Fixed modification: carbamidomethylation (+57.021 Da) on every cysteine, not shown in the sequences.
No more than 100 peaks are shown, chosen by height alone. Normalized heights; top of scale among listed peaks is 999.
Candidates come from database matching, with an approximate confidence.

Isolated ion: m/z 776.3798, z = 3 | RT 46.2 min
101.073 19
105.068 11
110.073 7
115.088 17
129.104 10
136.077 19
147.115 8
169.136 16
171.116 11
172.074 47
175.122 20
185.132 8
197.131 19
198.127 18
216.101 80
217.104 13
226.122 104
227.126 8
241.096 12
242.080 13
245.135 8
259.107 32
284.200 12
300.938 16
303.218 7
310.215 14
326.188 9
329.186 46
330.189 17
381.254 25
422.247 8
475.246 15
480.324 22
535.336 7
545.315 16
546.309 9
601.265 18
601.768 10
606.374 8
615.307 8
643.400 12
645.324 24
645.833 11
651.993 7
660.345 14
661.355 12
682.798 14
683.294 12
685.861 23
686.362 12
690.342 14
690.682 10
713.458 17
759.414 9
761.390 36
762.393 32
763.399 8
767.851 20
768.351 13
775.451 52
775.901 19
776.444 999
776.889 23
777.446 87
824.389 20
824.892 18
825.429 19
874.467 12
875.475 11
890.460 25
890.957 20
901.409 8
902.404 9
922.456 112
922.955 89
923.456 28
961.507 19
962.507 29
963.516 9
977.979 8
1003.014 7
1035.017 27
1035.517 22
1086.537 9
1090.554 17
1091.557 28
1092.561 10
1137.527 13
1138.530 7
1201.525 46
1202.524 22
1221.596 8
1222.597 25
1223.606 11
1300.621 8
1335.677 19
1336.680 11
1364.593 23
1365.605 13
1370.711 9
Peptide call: NGSPQPVLAVYPTHEM[Oxidation]DWNR
Probability correct: 99%
Modifications: oxidation on M16 | Monoisotopic mass: 2326.0801 Da | Precursor error: +16.1 ppm | Matched intensity: 29% | Backbone bonds with an ion: 9 of 19 | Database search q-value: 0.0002 | Species: Carnobacterium maltaromaticum | Measured neutral mass: 2326.118 Da | Order not shown by the fragments: N1-G2, P4-Q5, P6-V7, A9-V10, P12-D17, W18-N19
Marked peaks: 922.46 -> y15++ | 922.96 -> y15++ isotope | 172.07 -> b2+ | 1201.53 -> y9+ | 259.11 -> b3+ | 923.46 -> y15++ 2nd isotope | 1035.02 -> y17++ | 381.25 -> internal PVLA | 890.46 -> y15-CH4SO++ | 1364.59 -> y10+ | 1202.52 -> y9+ isotope | 1035.52 -> y17++ isotope | 480.32 -> internal PVLAV | 175.12 -> y1+ | 824.39 -> y13++ | 767.85 -> y12++ | 890.96 -> y15-CH4SO++ isotope | 136.08 -> imm Y | 101.07 -> imm Q | 601.27 -> y9++ | 824.89 -> y13++ isotope | 475.25 -> y3+ | 682.80 -> y10++ | 690.34 -> y17+++ | 310.22 -> internal PVL | 768.35 -> y12++ isotope | 242.08 -> b3-NH3+ | 1365.61 -> y10+ isotope | 1137.53 -> y9-CH4SO+ | 284.20 -> internal VLA | 241.10 -> b3-H2O+ | 683.29 -> y10++ isotope | 690.68 -> y17+++ isotope | 601.77 -> y9++ isotope | 422.25 -> internal PQPV | 977.98 -> y16-NH3++ | 606.37 -> internal PQPVLA | 1138.53 -> y9-CH4SO+ isotope | 1003.01 -> y17-CH4SO++ | 110.07 -> imm H

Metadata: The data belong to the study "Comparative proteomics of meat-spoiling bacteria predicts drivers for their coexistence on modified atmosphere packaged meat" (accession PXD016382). The sample: material: bacterial cells; medium: meat simulation medium; time: exponential growth phase. Proteins were digested with trypsin. Fragmentation by HCD; spectra measured on Q Exactive HF-X.